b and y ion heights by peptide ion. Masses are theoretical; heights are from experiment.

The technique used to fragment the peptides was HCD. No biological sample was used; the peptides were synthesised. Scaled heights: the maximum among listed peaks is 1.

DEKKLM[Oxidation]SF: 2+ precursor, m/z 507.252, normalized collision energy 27
  {769.428, 0.30} "y_6"
  {761.386, 0.20} "b_6"
  {641.333, 0.20} "y_5"
  {449.739, 1.00} "y_7²⁺"
  {424.713, 0.20} "b_7²⁺"
  {385.217, 0.40} "y_6²⁺"
  {253.118, 0.40} "y_2"
  {245.077, 0.30} "b_2"
  {166.086, 0.20} "y_1"

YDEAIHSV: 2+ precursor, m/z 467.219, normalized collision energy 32
  {770.368, 0.39} "y_7"
  {655.341, 0.26} "y_6"
  {592.261, 0.02} "b_5"
  {526.298, 0.16} "y_5"
  {479.177, 0.04} "b_4"
  {455.261, 0.15} "y_4"
  {408.140, 0.07} "b_3"
  {342.177, 1.00} "y_3"
  {279.098, 0.41} "b_2"
  {205.118, 0.11} "y_2"
  {118.086, 0.08} "y_1"

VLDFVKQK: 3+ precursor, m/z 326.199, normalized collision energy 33
  {764.430, 0.33} "y_6"
  {649.403, 0.30} "y_5"
  {502.335, 0.43} "y_4"
  {403.266, 0.60} "y_3"
  {382.719, 0.14} "y_6²⁺"
  {325.205, 0.17} "y_5²⁺"
  {275.171, 0.44} "y_2"
  {213.160, 0.18} "b_2"
  {147.113, 1.00} "y_1"

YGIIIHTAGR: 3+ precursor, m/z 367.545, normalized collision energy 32
  {767.452, 0.23} "y_7"
  {654.368, 0.62} "y_6"
  {541.284, 1.00} "y_5"
  {469.283, 0.02} "y_9²⁺"
  {440.772, 0.01} "y_8²⁺"
  {404.225, 0.78} "y_4"
  {384.230, 0.07} "y_7²⁺"
  {334.176, 0.04} "b_3"
  {327.688, 0.14} "y_6²⁺"
  {303.178, 0.20} "y_3"
  {271.146, 0.63} "y_5²⁺"
  {232.140, 0.05} "y_2"
  {221.092, 0.10} "b_2"
  {175.119, 0.13} "y_1"